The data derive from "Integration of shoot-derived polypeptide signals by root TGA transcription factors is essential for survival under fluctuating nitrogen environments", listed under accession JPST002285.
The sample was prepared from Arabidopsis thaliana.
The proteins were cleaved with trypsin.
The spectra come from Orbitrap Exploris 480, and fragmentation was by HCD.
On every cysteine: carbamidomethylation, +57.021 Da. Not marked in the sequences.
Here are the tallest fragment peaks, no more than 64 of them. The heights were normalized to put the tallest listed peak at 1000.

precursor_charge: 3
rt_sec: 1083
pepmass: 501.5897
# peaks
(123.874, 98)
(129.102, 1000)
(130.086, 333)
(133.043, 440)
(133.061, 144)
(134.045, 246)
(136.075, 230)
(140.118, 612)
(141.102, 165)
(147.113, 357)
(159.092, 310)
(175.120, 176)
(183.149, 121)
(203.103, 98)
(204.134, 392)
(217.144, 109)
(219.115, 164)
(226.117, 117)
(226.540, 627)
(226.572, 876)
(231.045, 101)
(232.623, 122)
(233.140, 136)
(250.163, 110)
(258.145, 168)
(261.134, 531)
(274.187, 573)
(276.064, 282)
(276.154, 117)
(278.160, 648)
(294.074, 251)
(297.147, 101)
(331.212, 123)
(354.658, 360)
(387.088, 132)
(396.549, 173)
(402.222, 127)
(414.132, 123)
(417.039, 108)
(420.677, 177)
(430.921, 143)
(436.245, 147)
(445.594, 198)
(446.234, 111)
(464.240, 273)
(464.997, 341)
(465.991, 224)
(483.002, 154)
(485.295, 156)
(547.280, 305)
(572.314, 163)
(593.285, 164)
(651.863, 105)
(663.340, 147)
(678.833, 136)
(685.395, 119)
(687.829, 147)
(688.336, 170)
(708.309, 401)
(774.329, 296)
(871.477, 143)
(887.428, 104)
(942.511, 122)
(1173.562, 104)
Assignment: KNGTCAWLRPDGK
Probability correct: 0.99
Alternative assignments: none close
Precursor error: +0.9 ppm | Order not fixed by the main ion series: N2-C5, R9-D11
Fragment matches: 147.11: y1 +K, 204.13: y2 +G, 572.31: y5 +RPD, 685.40: y6 +L, 871.48: y7 +W, 436.25: y7^2+, 942.51: y8 +A, 687.83: y12^2+, 678.83: b12^2+, 129.10: y1-H2O, 130.09: y1-NH3, 593.29: y10-H2O^2+, 226.12: b2-NH3, 133.04: immonium C(cam), 159.09: immonium W, 688.34: y12^2+ isotope